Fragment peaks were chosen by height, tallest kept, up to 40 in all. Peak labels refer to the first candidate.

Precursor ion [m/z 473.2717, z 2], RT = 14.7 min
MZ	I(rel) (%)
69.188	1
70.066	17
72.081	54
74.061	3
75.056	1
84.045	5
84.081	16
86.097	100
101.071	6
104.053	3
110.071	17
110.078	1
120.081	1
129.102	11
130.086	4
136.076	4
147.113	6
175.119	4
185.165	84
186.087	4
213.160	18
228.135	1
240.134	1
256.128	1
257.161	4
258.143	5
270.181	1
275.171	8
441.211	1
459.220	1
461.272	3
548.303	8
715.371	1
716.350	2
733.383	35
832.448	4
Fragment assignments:
y1+ +K 147.11
y2+ +Q 275.17
y4+ +SV 461.27
y5+ +S 548.30
y7+ +GQ 733.38
y8+ +V 832.45
b2+ +LV 213.16
b3+ +G 270.18
y1-H2O+ 129.10
y1-NH3+ 130.09
y2-H2O+ 257.16
y2-NH3+ 258.14
y7-H2O+ 715.37
y7-NH3+ 716.35
a2+ 185.17
internal GQ 186.09
internal VQ 228.14
imm(V) 72.08
imm(Q-NH3) 84.05
imm(K-NH3) 84.08
imm(L/I) 86.10
imm(Q) 101.07
Ranking: {"LVGQSSVQK": 0.99}
Elemental formula: C40H72N12O14
Calculated monoisotopic mass: 944.5291 Da
Error: -0.3 ppm
Intensity explained: 87%
Neutral mass: 944.529 Da

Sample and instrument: The analysed material came from Escherichia coli. Sample details: run type: fraction series; material: cells; pool: peptides of all growth temperatures (37°C and 42°C); extract: high pH reversed-phase peptide fraction. Digested with trypsin. The mass spectrometer used for acquisition was Q Exactive.